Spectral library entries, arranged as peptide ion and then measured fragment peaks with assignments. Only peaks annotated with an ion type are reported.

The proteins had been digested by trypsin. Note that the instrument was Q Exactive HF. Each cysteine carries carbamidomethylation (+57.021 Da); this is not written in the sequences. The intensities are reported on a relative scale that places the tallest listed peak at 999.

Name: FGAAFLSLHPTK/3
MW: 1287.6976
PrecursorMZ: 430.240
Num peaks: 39
101.071 41 GA-CO internal
110.071 120 imm. H
115.087 25 AA-CO internal
120.081 999 imm. F
129.066 67 GA internal
129.102 61 y1-H2O
130.086 34 y1-NH3
143.082 16 AA internal
147.113 77 y1
171.113 21 PT-CO internal
173.128 25 LS-CO internal
177.102 60 a2
191.118 66 AF-CO internal
199.108 15 PT internal
200.103 71 GAA internal
201.123 13 LS internal
205.097 114 b2
219.112 33 AF internal
230.149 13 y2-H2O
233.165 53 FL-CO internal
235.119 50 HP internal
248.160 31 y2
251.149 13 LH internal
261.158 19 FL internal
276.134 34 b3
290.149 11 AAF internal
319.177 31 a4
320.170 26 SLH-H2O internal
327.201 20 y3-H2O
338.181 69 SLH internal
345.213 133 y3
347.172 17 b4
451.264 36 LSLH internal
464.260 23 y4-H2O
482.271 26 y4
595.353 14 y5
682.387 92 y6
795.472 63 y7
942.543 17 y8
Confidence: firm, 99%